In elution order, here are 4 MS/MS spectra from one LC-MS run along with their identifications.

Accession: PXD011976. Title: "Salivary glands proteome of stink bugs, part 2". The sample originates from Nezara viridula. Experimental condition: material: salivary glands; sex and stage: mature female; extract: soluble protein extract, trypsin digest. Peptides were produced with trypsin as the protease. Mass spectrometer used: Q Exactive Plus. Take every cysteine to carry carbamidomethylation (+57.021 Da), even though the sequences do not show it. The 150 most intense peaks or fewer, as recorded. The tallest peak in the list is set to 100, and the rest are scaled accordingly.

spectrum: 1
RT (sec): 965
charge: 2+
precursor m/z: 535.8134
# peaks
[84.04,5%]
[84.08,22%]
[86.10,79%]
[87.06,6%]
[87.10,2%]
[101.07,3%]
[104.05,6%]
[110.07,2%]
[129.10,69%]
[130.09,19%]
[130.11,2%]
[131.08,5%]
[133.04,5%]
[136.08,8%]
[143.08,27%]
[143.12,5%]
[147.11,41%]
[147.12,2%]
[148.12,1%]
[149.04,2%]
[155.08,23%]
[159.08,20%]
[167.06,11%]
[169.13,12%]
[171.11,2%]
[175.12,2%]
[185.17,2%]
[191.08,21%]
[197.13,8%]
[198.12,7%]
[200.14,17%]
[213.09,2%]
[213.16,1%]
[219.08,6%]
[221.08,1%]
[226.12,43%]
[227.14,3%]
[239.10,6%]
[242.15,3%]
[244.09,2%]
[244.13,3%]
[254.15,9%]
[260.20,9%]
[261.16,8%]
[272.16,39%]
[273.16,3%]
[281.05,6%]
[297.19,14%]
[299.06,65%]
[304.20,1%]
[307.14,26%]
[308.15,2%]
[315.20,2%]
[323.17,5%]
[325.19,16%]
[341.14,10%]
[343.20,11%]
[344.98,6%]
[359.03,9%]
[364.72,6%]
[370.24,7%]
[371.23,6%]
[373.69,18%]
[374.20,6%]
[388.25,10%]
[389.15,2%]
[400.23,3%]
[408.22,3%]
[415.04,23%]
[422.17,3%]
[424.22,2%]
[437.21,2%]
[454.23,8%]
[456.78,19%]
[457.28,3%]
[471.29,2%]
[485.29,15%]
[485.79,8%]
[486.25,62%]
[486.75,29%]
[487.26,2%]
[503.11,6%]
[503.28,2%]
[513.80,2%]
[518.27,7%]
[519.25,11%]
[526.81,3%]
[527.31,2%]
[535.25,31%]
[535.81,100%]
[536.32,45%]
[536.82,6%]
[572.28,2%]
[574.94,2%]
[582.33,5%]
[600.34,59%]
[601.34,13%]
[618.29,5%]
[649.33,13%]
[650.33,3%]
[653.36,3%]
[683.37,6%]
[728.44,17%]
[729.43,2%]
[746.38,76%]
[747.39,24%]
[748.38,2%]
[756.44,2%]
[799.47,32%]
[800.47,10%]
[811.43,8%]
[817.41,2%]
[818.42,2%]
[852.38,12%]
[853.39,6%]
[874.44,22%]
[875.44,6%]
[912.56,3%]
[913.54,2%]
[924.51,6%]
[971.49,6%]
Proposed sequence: TGLAKPDQLK, high
Mods: none | Share of listed intensity explained: 53% | Order not shown by the fragments: none
Peak labels:
parent++ 535.81
imm L/I 86.10
y1-H2O 129.10
y4-NH3 486.25
y5 600.34
y1 147.11
b3 272.16
y7 799.47
imm K-NH3 84.08
b2 159.08
y8++ 456.78
y1-NH3 130.09
y6 728.44
int. AK 200.14
b4-H2O 325.19
y9++ 485.29
int. AKP 297.19
y5 iso1 601.34
b4 343.20
int. PDQ 341.14
y7 iso1 800.47
y3 388.25
y2 260.20
b3-H2O 254.15
y9++ iso1 485.79
int. PDQL 454.23
b8 811.43
y3-H2O 370.24
b9 924.51
y6++ 364.72
y3-NH3 371.23
b7 683.37
imm Q-NH3 84.04
y5-H2O 582.33
a2 131.08
int. GL-CO 143.12
y7++ 400.23
y8++ iso1 457.28
parent-H2O++ 526.81
y8 912.56
b3 iso1 273.16
int. QL 242.15
imm Q 101.07
y1-H2O iso1 130.11
a4 315.20
y4-NH3 iso1 487.26
y4 503.28
int. GL 171.11
y6 iso1 729.43
b5 471.29
parent-H2O++ iso1 527.31
imm L/I iso1 87.10
int. DQ 244.09
int. PD 213.09
y1 iso1 148.12
Probable co-eluting peptide: VPGAPPQNYK, 2+, precursor 535.78. Ions: b2 197.13, y3 424.22, y5 649.33, y6 746.38, y7 817.41, y8 874.44, y9 971.49

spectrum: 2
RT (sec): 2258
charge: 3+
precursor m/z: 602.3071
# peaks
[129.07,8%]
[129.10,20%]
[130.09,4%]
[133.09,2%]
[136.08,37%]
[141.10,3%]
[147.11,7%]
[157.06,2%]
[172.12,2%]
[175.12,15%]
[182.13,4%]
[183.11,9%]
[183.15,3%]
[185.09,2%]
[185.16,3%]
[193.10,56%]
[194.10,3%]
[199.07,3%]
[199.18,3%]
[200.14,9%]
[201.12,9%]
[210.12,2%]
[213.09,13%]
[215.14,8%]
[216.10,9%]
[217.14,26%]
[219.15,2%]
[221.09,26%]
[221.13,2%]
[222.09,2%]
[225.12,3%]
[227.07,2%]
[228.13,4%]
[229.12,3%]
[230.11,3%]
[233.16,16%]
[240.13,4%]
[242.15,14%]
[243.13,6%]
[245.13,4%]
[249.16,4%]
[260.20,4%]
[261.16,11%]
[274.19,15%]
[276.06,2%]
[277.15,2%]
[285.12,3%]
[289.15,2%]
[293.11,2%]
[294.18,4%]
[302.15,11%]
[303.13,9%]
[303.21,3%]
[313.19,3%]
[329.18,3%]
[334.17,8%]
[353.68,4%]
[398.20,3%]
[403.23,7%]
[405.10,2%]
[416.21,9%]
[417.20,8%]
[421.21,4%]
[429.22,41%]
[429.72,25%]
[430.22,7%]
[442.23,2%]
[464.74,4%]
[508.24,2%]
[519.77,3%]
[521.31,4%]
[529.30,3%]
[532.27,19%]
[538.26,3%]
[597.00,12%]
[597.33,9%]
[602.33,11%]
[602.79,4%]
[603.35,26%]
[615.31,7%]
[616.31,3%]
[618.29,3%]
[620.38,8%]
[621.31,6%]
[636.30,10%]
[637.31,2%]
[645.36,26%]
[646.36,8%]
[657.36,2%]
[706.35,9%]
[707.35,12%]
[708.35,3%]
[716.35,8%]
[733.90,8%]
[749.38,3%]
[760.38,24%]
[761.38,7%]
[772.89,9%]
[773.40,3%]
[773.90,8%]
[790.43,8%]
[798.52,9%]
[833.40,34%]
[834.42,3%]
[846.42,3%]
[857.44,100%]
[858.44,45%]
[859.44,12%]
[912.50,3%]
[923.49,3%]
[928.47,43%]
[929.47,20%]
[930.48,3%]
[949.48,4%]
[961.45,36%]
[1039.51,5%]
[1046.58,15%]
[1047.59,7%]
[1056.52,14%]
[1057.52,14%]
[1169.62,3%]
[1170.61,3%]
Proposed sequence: GYISSQLQAPDLEEVR, high
Mods: none | Share of listed intensity explained: 60% | Order not shown by the fragments: G1-Y2
Peak labels:
y7 857.44
a2 193.10
y7 iso1 858.44
y8 928.47
y7++ 429.22
imm Y 136.08
y5 645.36
b2 221.09
y7++ iso1 429.72
y6 760.38
y8 iso1 929.47
y4 532.27
y2 274.19
y1 175.12
y9 iso1 1057.52
int. QL 242.15
y9 1056.52
int. PD 213.09
y7 iso2 859.44
b6 636.30
int. SQ 216.10
int. ISSQ 416.21
int. IS-H2O 183.11
int. SSQ 303.13
int. IS 201.12
b3 334.17
y5 iso1 646.36
int. LE-CO 215.14
y7++ iso2 430.22
y3 403.23
y6 iso1 761.38
int. LE 243.13
y9-NH3 1039.51
int. YI-CO 249.16
y8++ 464.74
b4 421.21
y8 iso2 930.48
a2 iso1 194.10
y9-H2O++ 519.77
y10 1169.62
int. DL 229.12
b7 749.38
b6-H2O 618.29
int. LE-H2O 225.12
int. SQL 329.18
int. SSQ-H2O 285.12
int. LQA 313.19
b5 508.24
b2 iso1 222.09
b6 iso1 637.31
int. YI 277.15
int. PD-CO 185.09

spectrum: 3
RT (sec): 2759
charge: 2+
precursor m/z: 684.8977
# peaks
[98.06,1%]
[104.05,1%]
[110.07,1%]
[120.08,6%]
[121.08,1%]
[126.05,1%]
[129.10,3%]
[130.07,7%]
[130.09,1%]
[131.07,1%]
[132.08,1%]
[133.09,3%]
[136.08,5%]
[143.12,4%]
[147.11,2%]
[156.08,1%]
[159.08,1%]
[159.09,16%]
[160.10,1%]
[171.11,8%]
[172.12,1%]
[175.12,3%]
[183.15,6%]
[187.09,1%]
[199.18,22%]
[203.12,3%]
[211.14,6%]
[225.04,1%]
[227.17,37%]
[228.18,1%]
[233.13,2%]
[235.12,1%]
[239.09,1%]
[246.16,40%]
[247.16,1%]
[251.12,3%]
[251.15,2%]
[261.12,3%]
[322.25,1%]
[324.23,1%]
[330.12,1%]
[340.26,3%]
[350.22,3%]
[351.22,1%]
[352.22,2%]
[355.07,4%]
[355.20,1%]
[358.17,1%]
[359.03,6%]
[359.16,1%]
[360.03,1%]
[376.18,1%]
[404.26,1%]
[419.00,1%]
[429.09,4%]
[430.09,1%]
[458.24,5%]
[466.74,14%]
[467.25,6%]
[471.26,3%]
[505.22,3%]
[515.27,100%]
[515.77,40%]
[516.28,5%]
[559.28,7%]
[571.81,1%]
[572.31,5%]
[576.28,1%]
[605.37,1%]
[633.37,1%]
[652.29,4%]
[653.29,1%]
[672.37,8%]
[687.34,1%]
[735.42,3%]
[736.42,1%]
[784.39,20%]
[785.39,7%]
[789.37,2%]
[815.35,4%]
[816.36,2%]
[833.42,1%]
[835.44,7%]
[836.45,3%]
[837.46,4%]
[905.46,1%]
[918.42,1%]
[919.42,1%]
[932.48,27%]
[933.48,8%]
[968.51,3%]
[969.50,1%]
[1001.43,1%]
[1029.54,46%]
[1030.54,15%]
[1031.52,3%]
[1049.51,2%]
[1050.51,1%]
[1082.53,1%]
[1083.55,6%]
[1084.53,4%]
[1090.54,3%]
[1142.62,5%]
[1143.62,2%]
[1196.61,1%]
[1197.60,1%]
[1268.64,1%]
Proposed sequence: LILPPYLTPDAR, high
Mods: none | Share of listed intensity explained: 69% | Order not shown by the fragments: P5-Y6, P9-D10
Peak labels:
y9++ 515.27
y9 1029.54
y2 246.16
y9++ iso1 515.77
b2 227.17
y8 932.48
a2 199.18
y9 iso1 1030.54
y8++ 466.74
y8 iso1 933.48
y6 672.37
y5 559.28
y8++ iso1 467.25
int. LP-CO 183.15
int. LP 211.14
y4 458.24
y9++ iso2 516.28
y10 1142.62
imm Y 136.08
int. PPYLT 572.31
b3 340.26
y1 175.12
int. PY 261.12
int. LPPY 471.26
int. PY-CO 233.13
y10 iso1 1143.62
y10++ 571.81
y2 iso1 247.16
b2 iso1 228.18
b3-H2O 322.25
int. ILP 324.23
int. PPY 358.17
Probable co-eluting peptide: HPLNNSWSLWYFENDK, 3+, precursor 683.99. Ions: y1 147.11, b2 235.12, y3 376.18, y4 505.22, y5 652.29, y6 815.35, y7 1001.43

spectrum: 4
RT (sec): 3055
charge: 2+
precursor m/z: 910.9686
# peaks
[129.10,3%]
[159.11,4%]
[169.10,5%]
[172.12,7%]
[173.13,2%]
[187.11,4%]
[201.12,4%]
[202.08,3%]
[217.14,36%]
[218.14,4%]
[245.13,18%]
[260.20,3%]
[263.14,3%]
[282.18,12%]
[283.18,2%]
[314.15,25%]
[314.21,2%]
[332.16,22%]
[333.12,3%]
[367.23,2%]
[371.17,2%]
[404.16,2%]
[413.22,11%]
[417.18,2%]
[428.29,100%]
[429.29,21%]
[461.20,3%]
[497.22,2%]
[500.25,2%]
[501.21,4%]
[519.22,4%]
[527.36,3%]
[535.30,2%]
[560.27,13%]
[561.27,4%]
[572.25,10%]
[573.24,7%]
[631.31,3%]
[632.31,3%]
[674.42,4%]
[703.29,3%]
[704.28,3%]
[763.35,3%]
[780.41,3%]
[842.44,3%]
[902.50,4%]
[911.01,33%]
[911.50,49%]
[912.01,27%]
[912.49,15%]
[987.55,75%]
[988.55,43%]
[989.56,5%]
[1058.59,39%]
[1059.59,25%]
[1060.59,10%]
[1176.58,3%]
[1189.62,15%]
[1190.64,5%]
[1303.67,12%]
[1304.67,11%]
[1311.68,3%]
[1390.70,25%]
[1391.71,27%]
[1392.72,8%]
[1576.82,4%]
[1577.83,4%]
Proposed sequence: MISVSNMAPTDFVPALK, high
Mods: none | Share of listed intensity explained: 75% | Order not shown by the fragments: M1-I2, P9-D11, P14-A15, L16-K17
Peak labels:
y4 428.29
y9 987.55
y9 iso1 988.55
y10 1058.59
a2 217.14
y13 iso1 1391.71
y13 1390.70
b3-H2O 314.15
y10 iso1 1059.59
b3 332.16
y4 iso1 429.29
b2 245.13
y11 1189.62
int. PTDFV 560.27
y12 1303.67
int. PAL 282.18
y12 iso1 1304.67
b4-H2O 413.22
y10 iso2 1060.59
y13 iso2 1392.72
y9 iso2 989.56
int. AP 169.10
y15 iso1 1577.83
int. IS 201.12
int. PTDFV iso1 561.27
int. SV 187.11
int. SV-CO 159.11
a2 iso1 218.14
y15 1576.82
y6 674.42
b7 763.35
int. SNM 333.12
y1-H2O 129.10
int. SN 202.08
y5 527.36
y2 260.20
int. PTDF 461.20
y3-NH3 314.21
int. IS-CO 173.13
int. SNMA 404.16
int. PAL iso1 283.18
b5-H2O 500.25